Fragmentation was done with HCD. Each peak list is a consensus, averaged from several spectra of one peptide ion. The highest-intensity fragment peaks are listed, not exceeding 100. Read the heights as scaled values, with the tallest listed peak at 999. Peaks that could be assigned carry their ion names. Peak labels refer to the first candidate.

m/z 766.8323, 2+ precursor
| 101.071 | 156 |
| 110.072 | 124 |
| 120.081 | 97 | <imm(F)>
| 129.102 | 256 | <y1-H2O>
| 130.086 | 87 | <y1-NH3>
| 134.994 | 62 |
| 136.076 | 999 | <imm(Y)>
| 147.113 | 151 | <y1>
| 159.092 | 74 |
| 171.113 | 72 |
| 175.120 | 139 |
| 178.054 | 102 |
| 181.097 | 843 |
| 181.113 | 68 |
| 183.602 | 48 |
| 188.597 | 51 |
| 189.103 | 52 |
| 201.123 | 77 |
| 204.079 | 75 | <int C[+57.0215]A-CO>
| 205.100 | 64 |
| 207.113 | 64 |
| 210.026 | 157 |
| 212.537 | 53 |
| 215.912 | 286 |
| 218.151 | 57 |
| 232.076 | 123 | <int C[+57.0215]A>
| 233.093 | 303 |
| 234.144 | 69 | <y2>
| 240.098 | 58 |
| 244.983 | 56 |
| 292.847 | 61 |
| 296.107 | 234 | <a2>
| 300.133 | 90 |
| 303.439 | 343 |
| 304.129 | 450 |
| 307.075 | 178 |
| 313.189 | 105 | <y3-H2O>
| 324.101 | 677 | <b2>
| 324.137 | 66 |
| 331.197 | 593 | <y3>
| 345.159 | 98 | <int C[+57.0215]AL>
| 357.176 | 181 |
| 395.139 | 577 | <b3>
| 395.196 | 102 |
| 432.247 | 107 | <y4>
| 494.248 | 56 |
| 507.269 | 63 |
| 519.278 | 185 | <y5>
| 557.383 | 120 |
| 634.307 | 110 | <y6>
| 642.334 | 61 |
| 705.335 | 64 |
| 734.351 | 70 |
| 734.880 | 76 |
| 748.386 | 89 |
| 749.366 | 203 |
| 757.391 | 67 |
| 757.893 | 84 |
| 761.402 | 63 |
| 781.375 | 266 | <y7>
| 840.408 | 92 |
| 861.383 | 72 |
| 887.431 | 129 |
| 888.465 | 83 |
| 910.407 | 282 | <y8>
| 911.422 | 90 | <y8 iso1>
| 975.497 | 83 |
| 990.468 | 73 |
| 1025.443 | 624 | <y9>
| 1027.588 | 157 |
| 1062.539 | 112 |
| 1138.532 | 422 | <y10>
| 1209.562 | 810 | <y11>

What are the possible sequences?
YC[+57.0215]ALDEFDSTPSK [confident, 99%]

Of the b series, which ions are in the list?
b2 and b3.

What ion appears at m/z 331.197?
The peak at m/z 331.197 comes from y3, that is, the last 3 residues (PSK), charge 1+.

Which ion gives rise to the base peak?
mz=136.076; ion=imm(Y); description=the immonium ion of tyrosine

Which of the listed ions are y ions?
y1, y2, y3, y4, y5, y6, y7, y8, y9, y10 and y11.